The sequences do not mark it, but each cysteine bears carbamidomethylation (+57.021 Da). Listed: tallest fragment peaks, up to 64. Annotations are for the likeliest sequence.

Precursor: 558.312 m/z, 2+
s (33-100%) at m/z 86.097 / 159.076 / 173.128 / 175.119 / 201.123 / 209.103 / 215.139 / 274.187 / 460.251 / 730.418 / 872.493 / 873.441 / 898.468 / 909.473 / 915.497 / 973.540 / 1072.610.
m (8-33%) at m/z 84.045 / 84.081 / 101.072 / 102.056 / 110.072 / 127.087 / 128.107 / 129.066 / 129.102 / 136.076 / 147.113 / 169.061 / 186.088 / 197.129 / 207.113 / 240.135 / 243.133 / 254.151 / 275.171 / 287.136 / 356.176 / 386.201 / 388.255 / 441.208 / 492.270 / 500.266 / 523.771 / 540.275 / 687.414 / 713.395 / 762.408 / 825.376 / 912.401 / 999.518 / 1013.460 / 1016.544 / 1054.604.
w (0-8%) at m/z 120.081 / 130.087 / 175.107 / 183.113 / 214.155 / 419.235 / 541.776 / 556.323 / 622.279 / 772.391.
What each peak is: 175.119 is y1 +R | 274.187 is y2 +V | 460.251 is y4 +GE | 730.418 is y6 +K(carb)V | 915.497 is y8 +GQ | 1016.544 is y9 +T | 201.123 is b2 +VT | 386.201 is b4 +GQ | 713.395 is b7 +K(carb)VG | 898.468 is y8-NH3 | 999.518 is y9-NH3 | 500.266 is y9-NH3 2+ | 183.113 is b2-H2O | 240.135 is b3-H2O | 540.275 is b5-NH3 | 173.128 is a2 | 287.136 is int. TGQ | 84.045 is immonium E-H2O | 101.072 is immonium Q | 102.056 is immonium E
Proposed peptide: VTGQK(carb)VGEVR
Certainty: probable, 90%
PTMs: carbamylation on K5
Formula: C46H82N16O16
Monoisotopic mass: 1114.6095 Da
Intensity explained: 38%
Cleavages seen: 7 of 9
Observed mass: 1114.609 Da

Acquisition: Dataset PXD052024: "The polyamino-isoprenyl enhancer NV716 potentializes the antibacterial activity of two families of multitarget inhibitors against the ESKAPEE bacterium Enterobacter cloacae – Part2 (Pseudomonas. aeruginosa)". In terms of species, the sample is from Pseudomonas aeruginosa BWHPSA046. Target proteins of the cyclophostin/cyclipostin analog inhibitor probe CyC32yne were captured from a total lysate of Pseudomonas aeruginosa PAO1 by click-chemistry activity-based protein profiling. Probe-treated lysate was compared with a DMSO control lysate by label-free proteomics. The sample: strain: PAO1; material: total cell lysate; extract: streptavidin enrichment of desthiobiotin-clicked proteins. Enzymatic digestion was performed using trypsin. The instrument was Q Exactive Plus. Charge deconvolution was applied to those fragments whose charge was readable.